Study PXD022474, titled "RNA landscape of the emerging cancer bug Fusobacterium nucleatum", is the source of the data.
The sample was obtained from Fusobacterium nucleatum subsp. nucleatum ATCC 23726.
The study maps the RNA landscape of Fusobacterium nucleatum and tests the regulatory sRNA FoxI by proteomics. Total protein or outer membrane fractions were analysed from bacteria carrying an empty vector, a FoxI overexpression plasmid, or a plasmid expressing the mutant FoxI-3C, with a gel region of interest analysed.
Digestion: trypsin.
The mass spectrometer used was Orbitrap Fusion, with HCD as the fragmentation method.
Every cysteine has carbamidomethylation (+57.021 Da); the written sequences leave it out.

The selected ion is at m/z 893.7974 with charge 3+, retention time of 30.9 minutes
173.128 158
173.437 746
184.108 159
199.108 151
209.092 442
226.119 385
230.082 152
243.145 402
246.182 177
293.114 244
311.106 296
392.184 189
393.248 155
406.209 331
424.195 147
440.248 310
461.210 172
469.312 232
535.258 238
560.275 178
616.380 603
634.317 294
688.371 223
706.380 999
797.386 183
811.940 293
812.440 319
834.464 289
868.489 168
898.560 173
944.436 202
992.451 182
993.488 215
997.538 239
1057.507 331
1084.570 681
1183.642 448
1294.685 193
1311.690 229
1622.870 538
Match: NKYEVYM[Oxidation]LPTLQVSYKPTDFVK - 99%
Formula: C125H191N27O36S
Calculated monoisotopic mass: 2678.3666 Da
Share of listed intensity explained: 72%
Species: Fusobacterium nucleatum
Measured neutral mass: 2678.370 Da
Termini: one end was not made by the enzyme
Assignments:
173.128 158 ?
173.437 746 ?
184.108 159 ?
199.108 151 internal-PT
209.092 442 ?
226.119 385 b2-NH3+
230.082 152 ?
243.145 402 b2+
246.182 177 y2+
293.114 244 internal-YE
311.106 296 internal-YM[Oxidation]
392.184 189 internal-YEV
393.248 155 y3+
406.209 331 b3+
424.195 147 ?
440.248 310 internal-PTLQ
461.210 172 ?
469.312 232 ?
535.258 238 b4+
560.275 178 internal-PTDFV
616.380 603 ?
634.317 294 b5+
688.371 223 y6-H2O+
706.380 999 y6+
797.386 183 b6+
811.940 293 y14++
812.440 319 y14++ iso1
834.464 289 y7+
868.489 168 y15++
898.560 173 ?
944.436 202 b7+
992.451 182 ?
993.488 215 ?
997.538 239 y8+
1057.507 331 b8+
1084.570 681 y9+
1183.642 448 y10+
1294.685 193 y11-NH3+
1311.690 229 y11+
1622.870 538 y14+